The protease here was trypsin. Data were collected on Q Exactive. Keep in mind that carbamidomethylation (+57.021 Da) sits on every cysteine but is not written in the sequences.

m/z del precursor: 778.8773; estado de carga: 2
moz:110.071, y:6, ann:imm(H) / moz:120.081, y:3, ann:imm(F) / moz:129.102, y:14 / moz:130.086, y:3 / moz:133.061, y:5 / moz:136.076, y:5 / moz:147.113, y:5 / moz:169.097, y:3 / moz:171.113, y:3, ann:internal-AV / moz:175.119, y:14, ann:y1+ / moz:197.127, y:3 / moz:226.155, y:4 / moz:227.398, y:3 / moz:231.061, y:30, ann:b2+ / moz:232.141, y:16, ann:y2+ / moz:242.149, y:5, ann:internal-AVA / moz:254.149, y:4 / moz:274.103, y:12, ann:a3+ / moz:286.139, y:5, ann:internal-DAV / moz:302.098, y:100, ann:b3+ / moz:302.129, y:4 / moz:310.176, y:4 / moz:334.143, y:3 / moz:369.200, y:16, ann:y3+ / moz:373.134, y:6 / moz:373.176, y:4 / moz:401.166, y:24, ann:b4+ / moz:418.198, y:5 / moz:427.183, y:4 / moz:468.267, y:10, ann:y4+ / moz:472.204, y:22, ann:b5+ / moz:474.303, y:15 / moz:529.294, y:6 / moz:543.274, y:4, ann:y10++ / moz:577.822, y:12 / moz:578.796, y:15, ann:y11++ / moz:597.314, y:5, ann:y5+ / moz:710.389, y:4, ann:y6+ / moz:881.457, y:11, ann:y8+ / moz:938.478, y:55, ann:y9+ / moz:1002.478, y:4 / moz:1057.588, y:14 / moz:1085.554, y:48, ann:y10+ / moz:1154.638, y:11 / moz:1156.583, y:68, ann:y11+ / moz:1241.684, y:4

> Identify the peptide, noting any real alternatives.
* DDAVAFGGNLEVHGR (99%)

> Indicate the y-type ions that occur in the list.
y1, y2, y3, y4, y5, y6, y8, y9, y10 and y11.

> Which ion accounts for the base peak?
The identity of the m/z 302.098 peak is b3+: the first 3 residues (DDA), charge 1+.

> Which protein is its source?
DUF8173 domain-containing protein (MXAN_3961, Q1D5D2), residues 239 to 253.

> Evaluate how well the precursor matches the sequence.
Calculation gives m/z 778.8762, hence an error of +1.4 ppm.